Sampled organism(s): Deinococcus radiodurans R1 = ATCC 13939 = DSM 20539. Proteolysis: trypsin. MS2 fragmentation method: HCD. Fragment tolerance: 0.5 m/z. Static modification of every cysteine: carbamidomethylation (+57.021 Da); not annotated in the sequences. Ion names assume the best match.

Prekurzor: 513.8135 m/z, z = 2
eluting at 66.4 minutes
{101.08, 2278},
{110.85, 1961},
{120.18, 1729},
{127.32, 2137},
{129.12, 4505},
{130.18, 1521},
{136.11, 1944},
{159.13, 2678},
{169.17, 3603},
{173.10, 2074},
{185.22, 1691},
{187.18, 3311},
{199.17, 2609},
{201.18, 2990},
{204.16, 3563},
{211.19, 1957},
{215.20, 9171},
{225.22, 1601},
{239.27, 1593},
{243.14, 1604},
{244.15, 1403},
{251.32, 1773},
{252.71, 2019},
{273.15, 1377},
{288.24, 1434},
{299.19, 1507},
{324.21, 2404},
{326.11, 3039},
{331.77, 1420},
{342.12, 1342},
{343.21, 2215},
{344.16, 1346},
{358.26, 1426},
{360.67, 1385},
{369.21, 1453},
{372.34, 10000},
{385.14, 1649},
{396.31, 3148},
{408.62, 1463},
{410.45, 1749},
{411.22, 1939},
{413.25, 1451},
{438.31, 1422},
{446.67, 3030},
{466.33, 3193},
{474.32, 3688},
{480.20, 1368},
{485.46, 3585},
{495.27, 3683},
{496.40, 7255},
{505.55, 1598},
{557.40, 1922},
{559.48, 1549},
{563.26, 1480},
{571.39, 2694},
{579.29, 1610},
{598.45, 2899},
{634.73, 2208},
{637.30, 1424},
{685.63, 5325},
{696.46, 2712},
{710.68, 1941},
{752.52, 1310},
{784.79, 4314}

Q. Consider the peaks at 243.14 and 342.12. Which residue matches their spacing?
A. The separation is 98.98, consistent with valine (V) at residue mass 99.07.

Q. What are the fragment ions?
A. 204.16 -> y2+ | 372.34 -> y4+ | 485.46 -> y5+ | 598.45 -> y6+ | 685.63 -> y7+ | 784.79 -> y8+ | 243.14 -> b2+ | 342.12 -> b3+ | 752.52 -> b7+ | 129.12 -> y1-H2O+ | 225.22 -> b2-H2O+ | 324.21 -> b3-H2O+ | 411.22 -> b4-H2O+ | 215.20 -> a2+

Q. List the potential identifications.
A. EIVSLLPAGK [99%]

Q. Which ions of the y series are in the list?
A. y2, y4, y5, y6, y7 and y8.

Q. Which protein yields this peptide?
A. Medium-chain fatty acid--CoA ligase (DR_2507, Q9RRI3), residues 53 to 62.

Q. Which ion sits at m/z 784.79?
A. m/z 784.79 corresponds to y8+, i.e. the last 8 residues (VSLLPAGK), charge 1+.